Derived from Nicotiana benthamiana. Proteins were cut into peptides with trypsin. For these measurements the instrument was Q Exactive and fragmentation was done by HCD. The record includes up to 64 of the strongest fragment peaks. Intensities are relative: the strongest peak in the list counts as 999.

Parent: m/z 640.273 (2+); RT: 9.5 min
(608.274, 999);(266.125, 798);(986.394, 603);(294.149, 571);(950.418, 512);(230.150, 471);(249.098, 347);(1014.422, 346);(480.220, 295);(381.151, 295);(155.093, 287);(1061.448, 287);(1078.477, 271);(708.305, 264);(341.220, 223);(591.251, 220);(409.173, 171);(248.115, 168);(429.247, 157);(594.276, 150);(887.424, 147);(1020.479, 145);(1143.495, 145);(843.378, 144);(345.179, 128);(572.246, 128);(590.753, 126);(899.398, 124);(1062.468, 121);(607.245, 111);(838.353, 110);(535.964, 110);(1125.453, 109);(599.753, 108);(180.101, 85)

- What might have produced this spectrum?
  HQDVNNYDM[Oxidation]K - very high

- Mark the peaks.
  y2-CH4SO = 230.150, b2-H2O = 248.115, b2-NH3 = 249.098, b2 = 266.125, y2 = 294.149, y3-CH4SO = 345.179, b3 = 381.151, y3 = 409.173, b4 = 480.220, y4 = 572.246, precursor-CH4SO²⁺ = 608.274, b6 = 708.305, y7 = 899.398, y8-CH4SO = 950.418, b8 = 986.394, y8 = 1014.422, y9-CH4SO = 1078.477, y9-NH3 = 1125.453

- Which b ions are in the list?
  b2, b3, b4, b6 and b8.